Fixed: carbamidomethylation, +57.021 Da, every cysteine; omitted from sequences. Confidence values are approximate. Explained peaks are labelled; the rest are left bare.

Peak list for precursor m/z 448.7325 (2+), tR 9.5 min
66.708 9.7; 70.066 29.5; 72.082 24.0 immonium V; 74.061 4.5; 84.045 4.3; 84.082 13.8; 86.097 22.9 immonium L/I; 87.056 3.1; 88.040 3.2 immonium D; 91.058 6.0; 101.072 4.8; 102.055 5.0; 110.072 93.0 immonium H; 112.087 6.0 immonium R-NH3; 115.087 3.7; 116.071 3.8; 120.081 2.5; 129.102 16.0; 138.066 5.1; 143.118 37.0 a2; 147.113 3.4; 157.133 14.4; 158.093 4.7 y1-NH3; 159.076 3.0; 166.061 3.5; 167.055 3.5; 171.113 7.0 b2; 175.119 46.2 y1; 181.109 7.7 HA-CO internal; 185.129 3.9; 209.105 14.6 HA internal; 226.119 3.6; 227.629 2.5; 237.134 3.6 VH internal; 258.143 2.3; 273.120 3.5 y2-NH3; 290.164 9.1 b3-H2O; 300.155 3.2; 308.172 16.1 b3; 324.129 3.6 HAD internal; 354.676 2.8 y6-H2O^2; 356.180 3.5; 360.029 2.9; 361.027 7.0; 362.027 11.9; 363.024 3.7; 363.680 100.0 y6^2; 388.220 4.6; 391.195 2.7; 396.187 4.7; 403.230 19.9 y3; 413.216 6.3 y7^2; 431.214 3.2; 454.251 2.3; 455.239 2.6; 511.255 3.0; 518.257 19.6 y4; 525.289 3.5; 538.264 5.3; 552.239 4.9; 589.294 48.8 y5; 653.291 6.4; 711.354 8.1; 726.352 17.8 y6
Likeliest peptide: AVHADIDR
Reliability: 99%
Chemical formula: C37H61N13O13; Matched intensity: 69%; Bonds covered: 6 of 7; Protein: L-erythro-3,5-diaminohexanoate dehydrogenase N-terminal domain-containing protein (MXAN_4391, Q1D459); Taxon: Myxococcus xanthus; Precursor neutral mass: 895.450 Da; Order not fixed by the main ion series: I6-D7
Likely interfering peptide: ALDAAHAAR [z=2] - b2 185.129, b3 300.155, y4 454.251, y5 525.289, y7 711.354

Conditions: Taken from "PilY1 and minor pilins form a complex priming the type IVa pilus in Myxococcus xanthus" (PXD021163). The specimen is from Myxococcus xanthus DK 1622. The sample: strain: DK1622 derivative. Proteolysis: trypsin. The measurements were made on Q Exactive.